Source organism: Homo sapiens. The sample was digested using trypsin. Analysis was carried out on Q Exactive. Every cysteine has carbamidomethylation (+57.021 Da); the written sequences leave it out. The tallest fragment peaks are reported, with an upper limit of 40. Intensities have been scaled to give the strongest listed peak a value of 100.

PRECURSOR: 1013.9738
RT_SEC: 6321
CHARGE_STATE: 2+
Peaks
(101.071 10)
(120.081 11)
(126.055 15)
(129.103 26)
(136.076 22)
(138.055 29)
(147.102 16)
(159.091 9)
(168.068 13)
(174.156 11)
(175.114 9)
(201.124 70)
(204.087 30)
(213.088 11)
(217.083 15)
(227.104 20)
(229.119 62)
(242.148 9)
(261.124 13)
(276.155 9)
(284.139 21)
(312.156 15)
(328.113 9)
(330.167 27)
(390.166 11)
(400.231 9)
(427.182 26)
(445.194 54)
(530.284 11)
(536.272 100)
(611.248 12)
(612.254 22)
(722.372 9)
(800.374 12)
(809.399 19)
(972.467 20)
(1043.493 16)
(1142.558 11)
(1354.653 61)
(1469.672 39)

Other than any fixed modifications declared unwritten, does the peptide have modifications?
No, nothing to report.

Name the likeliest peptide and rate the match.
DLTDIDPDVAYSSVPYEK (prob. 0.99)

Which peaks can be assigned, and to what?
| m/z | ion |
|---|---|
| 129.103 | y1-H2O |
| 136.076 | imm. Y |
| 201.124 | a2 |
| 213.088 | int DP |
| 217.083 | int TD |
| 229.119 | b2 |
| 261.124 | int PY |
| 276.155 | y2 |
| 312.156 | b3-H2O |
| 328.113 | int DPD |
| 330.167 | b3 |
| 390.166 | int PYE |
| 427.182 | b4-H2O |
| 445.194 | b4 |
| 536.272 | y4 |
| 722.372 | y6 |
| 809.399 | y7 |
| 972.467 | y8 |
| 1043.493 | y9 |
| 1142.558 | y10 |
| 1354.653 | y12 |
| 1469.672 | y13 |

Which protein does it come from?
Leukotriene A-4 hydrolase (LTA4H, P09960), residues 369 to 386.

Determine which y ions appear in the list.
y2, y4, y6, y7, y8, y9, y10, y12 and y13.

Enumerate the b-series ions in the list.
b2, b3 and b4.

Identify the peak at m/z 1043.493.
mz=1043.493; ion=y9; description=the last 9 residues (AYSSVPYEK), charge 1+